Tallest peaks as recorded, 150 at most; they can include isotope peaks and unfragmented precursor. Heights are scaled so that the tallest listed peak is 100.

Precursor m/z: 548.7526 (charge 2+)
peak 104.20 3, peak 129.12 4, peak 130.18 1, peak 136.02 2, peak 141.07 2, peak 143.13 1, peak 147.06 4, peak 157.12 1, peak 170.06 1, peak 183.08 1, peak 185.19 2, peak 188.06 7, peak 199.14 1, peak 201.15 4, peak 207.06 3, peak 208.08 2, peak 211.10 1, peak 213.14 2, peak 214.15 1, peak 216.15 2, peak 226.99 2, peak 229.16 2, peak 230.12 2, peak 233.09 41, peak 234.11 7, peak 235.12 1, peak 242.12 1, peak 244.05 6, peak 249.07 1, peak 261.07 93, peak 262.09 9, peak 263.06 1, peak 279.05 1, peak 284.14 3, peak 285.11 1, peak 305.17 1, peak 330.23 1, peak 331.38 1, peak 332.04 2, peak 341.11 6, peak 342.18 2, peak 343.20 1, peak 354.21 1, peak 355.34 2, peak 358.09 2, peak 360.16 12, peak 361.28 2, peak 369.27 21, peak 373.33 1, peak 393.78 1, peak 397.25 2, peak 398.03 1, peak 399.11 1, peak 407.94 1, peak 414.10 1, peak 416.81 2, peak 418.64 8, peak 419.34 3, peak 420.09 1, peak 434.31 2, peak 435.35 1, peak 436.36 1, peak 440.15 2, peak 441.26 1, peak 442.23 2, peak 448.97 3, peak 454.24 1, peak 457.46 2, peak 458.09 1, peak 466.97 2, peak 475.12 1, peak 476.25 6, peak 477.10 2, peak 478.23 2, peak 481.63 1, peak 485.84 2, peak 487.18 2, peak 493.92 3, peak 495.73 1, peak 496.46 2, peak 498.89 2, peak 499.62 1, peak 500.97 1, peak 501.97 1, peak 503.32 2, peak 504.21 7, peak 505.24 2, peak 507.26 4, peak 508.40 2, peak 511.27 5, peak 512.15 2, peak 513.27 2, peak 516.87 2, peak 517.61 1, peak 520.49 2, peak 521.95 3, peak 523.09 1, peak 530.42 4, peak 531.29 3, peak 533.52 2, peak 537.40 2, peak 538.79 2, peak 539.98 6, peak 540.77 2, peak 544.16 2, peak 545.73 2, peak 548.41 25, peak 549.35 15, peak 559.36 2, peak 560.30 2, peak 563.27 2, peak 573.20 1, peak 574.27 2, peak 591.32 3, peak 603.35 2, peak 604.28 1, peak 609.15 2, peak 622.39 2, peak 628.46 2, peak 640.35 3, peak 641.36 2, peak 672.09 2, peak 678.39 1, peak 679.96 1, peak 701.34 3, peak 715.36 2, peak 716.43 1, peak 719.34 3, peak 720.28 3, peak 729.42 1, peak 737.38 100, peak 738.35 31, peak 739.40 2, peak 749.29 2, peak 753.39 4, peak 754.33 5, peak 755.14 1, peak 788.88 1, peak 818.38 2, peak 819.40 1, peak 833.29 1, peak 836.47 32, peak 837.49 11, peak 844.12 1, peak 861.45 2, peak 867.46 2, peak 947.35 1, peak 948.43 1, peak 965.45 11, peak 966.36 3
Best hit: MEVPENYSK
How sure: 99%
Other possibilities: none
PTMs: none; Elemental formula: C47H73N11O17S; Calculated mass: 1095.4907 Da; Mass error: -0.0 ppm; Protein's organism: Ruminiclostridium cellulolyticum; Neutral mass: 1095.491 Da
Peak annotations: 147.06: y1; 234.11: y2; 397.25: y3; 511.27: y4; 640.35: y5; 737.38: y6; 369.27: y6++; 836.47: y7; 418.64: y7++; 965.45: y8; 261.07: b2; 360.16: b3; 129.12: y1-H2O; 216.15: y2-H2O; 719.34: y6-H2O; 720.28: y6-NH3; 818.38: y7-H2O; 233.09: a2; 361.28: b3 isotope; 512.15: y4 isotope; 738.35: y6 isotope; 837.49: y7 isotope; 966.36: y8 isotope

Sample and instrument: Cell pellets lysed in SDS/DTT buffer at 60 °C, TCA/acetone precipitation, filter-aided sample preparation with Trypsin/LysC digestion; 2D-LC-MS/MS, label-free, on an Orbitrap instrument. Experimental condition: organism: Ruminiclostridium cellulolyticum + Desulfovibrio vulgaris + Methanospirillum hungatei + Methanosaeta concilii; strain: H10 + Hildenborough + JF-1 + GP6; material: cells (quad-culture cell pellet); medium: modified VM medium with 10 g/L cellulose. Digest: trypsin. Spectra from LTQ Orbitrap Elite, fragmentation method HCD. Fragment tolerance: 0.5 m/z.